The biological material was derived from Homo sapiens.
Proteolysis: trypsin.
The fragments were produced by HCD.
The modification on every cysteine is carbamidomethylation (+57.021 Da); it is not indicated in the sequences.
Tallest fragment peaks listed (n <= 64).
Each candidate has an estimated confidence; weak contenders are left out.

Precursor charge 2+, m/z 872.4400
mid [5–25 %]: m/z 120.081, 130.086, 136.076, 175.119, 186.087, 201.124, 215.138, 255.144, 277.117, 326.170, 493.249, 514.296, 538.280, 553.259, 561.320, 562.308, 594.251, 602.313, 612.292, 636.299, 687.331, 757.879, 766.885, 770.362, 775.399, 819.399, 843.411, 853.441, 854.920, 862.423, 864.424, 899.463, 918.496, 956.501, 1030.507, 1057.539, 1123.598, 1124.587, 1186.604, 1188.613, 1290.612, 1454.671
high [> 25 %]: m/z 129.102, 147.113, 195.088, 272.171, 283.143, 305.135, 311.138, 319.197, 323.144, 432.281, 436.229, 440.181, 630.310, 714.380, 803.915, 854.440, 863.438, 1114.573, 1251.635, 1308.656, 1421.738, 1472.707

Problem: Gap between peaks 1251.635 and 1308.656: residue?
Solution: Measured gap 57.021 versus residue mass 57.021: a match to glycine (G).

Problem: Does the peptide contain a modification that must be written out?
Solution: Modifications to report: none.

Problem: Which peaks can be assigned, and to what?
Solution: [(175.119, "y1"), (186.087, "internal GQ"), (195.088, "b2"), (215.138, "internal TL"), (255.144, "y2-NH3"), (272.171, "y2"), (305.135, "b3-H2O"), (323.144, "b3"), (436.229, "b4"), (493.249, "b5"), (514.296, "y4"), (602.313, "a6"), (612.292, "b6-H2O"), (630.310, "b6"), (687.331, "b7"), (714.380, "y6"), (766.885, "y14-NH3²⁺"), (770.362, "b8-H2O"), (775.399, "y14²⁺"), (803.915, "y15²⁺"), (843.411, "y7"), (863.438, "p-H2O²⁺"), (956.501, "y8"), (1030.507, "b10"), (1057.539, "y9"), (1114.573, "y10"), (1251.635, "y11"), (1308.656, "y12"), (1421.738, "y13"), (1472.707, "b14")]

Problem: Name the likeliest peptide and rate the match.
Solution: HGQLGHGTLEAELEPR
Estimated confidence: confident
Could also be: none

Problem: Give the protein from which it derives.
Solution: RCC1 domain-containing protein 1 (RCCD1, A6NED2), residues 187 to 202.